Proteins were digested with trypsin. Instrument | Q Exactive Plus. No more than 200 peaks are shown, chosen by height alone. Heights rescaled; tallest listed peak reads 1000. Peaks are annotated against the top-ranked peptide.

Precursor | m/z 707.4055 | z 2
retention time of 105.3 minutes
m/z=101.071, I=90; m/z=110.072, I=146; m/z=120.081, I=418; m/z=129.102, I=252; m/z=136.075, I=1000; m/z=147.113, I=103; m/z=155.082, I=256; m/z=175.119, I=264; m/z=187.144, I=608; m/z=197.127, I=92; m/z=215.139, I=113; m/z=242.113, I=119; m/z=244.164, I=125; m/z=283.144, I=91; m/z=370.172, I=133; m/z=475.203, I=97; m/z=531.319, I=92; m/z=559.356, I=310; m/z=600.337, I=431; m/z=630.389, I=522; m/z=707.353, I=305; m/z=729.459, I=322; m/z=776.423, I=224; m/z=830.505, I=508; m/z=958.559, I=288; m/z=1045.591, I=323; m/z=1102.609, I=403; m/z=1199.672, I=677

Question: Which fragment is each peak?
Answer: 1199.672 y13+, 187.144 a2+, 630.389 y6+, 830.505 y8+, 600.337 y13++, 1102.609 y12+, 1045.591 y11+, 729.459 y7+, 559.356 y5+, 958.559 y10+, 175.119 y1+, 155.082 internal-PG, 370.172 internal-PGSGA, 242.113 internal-PGS, 215.139 b2+, 197.127 b2-H2O+

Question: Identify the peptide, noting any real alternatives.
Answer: TLPGSGATVAGTLLR
Confidence: 99%

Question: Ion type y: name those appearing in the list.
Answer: y1, y5, y6, y7, y8, y10, y11, y12 and y13.